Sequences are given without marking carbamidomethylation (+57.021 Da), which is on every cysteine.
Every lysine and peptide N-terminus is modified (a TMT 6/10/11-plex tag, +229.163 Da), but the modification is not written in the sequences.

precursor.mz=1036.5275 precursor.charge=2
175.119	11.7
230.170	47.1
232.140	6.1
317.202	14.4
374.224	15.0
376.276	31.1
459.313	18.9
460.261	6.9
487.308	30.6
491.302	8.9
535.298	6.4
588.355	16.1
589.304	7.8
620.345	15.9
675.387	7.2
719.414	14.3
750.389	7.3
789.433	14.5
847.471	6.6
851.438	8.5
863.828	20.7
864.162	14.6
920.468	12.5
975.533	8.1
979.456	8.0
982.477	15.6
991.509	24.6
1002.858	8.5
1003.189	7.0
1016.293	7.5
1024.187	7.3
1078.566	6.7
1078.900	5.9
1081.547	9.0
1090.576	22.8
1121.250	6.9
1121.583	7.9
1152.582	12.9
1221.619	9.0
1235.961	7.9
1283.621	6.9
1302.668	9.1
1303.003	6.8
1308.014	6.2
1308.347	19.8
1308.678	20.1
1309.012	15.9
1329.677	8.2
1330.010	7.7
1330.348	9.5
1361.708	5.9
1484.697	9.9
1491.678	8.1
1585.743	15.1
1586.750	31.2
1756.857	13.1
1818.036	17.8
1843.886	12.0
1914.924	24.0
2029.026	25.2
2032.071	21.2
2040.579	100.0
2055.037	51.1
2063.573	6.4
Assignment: SGITSNMAVMTSQGFVGR (99%)
Modified residues: only the fixed ones
Monoisotopic mass: 2071.0393 Da
Matched intensity: 35%
Cleavages seen: 14 of 17
Measured neutral mass: 2071.040 Da
Stretches of unproven order: S12-Q13, G14-V16
Annotated peaks: 175.119 (y(1)); 230.170 (intact tag); 232.140 (y(2)); 317.202 (b(1)); 374.224 (b(2)); 459.313 (a(3)); 487.308 (b(3)); 535.298 (y(5)); 588.355 (b(4)); 675.387 (b(5)); 750.389 (y(7)); 789.433 (b(6)); 851.438 (y(8)); 920.468 (b(7)); 982.477 (y(9)); 991.509 (b(8)); 1081.547 (y(10)); 1090.576 (b(9)); 1152.582 (y(11)); 1221.619 (b(10)); 1283.621 (y(12)); 1484.697 (y(14)); 1585.743 (y(15))

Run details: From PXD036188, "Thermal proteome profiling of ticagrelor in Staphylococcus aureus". Organism of origin: Staphylococcus aureus. Conditions of this sample: tmt mix: ticagrelor doses and temperatures (2D thermal proteome profiling). Proteins were cut into peptides with trypsin. Acquired on Q Exactive.